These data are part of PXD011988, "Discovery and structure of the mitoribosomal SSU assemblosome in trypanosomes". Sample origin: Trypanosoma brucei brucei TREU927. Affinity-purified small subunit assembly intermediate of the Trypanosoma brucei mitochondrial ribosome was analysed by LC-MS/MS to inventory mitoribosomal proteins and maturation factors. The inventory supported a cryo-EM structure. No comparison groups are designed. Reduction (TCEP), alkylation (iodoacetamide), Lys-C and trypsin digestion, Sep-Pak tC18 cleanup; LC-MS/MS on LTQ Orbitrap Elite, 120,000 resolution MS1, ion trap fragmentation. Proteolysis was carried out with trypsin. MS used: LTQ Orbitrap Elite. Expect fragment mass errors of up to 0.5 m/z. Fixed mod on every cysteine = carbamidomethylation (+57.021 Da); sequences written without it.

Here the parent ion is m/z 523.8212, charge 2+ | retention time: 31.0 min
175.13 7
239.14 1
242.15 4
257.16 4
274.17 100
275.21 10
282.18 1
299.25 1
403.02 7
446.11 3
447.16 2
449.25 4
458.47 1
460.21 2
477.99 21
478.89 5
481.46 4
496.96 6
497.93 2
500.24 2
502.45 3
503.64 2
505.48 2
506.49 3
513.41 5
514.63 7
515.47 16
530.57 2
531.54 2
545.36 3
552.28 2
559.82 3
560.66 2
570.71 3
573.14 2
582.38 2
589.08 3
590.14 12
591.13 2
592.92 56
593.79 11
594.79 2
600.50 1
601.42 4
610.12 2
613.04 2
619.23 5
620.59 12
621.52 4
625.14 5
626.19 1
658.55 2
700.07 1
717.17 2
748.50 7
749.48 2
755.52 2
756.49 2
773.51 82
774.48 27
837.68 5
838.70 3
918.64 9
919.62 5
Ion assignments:
y1 175.13
y2 274.17
y4 502.45
y5 601.42
y6 748.50
y8 918.64
b5 545.36
b6 658.55
b7 773.51
y2-NH3 257.16
b7-NH3 756.49
y6 13C 749.48
b7 13C 774.48
y8 13C 919.62
Peptide call: KGIFVIDVR 0.99
Modifications: none; Formula: C49H83N13O12; Bond coverage: 7 of 8; From protein: Rhodanese domain-containing protein (Tb09.160.5050, Q38EP7); Location: 54-62; Taxon: Trypanosoma brucei; Precursor neutral mass: 1045.628 Da; Order not fixed by the main ion series: G2-I3